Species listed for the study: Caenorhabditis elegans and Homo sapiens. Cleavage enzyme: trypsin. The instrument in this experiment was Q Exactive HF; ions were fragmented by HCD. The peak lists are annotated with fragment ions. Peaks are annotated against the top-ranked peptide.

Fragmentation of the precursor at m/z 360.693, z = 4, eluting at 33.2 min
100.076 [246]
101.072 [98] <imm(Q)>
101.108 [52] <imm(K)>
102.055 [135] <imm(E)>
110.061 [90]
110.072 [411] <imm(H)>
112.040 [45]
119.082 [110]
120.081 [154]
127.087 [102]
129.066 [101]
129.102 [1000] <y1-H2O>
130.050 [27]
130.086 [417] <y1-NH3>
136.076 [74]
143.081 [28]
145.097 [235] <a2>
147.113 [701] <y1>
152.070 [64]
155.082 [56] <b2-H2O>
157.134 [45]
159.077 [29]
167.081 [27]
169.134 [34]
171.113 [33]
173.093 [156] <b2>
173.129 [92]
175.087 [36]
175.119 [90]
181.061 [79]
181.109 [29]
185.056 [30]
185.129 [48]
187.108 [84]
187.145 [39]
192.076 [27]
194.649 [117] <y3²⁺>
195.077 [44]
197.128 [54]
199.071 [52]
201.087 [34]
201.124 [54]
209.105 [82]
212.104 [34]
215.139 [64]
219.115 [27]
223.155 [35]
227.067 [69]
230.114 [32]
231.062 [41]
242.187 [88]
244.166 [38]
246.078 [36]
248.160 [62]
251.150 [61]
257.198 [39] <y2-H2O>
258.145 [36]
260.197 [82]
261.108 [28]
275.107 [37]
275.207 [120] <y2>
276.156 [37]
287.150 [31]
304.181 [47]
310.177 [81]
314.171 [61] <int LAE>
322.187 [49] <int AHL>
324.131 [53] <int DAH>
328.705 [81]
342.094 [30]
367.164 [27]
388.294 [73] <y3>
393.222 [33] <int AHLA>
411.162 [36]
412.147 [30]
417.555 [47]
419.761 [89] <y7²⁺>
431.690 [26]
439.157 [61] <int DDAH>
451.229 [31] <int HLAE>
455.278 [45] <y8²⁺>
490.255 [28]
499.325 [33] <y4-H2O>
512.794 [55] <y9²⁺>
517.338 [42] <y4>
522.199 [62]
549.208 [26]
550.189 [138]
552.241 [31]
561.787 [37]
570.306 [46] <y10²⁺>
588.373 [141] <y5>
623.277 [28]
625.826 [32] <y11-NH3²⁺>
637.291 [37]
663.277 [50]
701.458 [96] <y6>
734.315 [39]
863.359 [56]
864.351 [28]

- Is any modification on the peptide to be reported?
  No modification to report.

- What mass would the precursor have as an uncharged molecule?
  Taking the proton mass 1.00728 off the m/z and then multiplying by 4 gives 1438.743 Da.

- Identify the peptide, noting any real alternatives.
  ATQDDAHLAELKK
ID confidence: almost certain

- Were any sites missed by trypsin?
  The count is 1, after K12.